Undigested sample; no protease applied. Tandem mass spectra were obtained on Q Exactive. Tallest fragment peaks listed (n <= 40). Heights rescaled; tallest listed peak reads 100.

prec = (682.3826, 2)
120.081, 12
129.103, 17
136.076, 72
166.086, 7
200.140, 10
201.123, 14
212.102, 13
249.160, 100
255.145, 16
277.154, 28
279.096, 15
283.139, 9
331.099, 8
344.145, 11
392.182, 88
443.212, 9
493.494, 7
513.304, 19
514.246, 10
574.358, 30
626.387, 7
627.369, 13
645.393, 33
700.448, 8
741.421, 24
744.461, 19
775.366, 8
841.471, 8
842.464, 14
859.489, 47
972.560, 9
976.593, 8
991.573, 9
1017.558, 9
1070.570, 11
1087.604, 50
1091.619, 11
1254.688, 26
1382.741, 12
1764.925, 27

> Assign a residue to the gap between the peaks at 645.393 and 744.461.
gap=99.068; residue=valine (V); residue mass=99.068

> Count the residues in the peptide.
12 amino acid residues.

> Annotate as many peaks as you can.
imm(Y) at 136.076; internal-AK at 200.140; a2 at 249.160; b2 at 277.154; internal-YD at 279.096; internal-DID at 344.145; b3 at 392.182; internal-DIDV at 443.212; y5 at 574.358; y6 at 645.393; y7 at 744.461; y8-H2O at 841.471; y8-NH3 at 842.464; y8 at 859.489; y9 at 972.560; b9 at 1017.558; y10-NH3 at 1070.570; y10 at 1087.604

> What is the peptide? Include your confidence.
LYDIDVAKVNTL 99%

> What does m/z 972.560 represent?
At m/z 972.560: y9, corresponding to the last 9 residues (IDVAKVNTL), charge 1+.

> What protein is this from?
Large ribosomal subunit protein uL23 (RPL23A, P62750), residues 116 to 127.

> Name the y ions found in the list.
y5, y6, y7, y8, y9 and y10.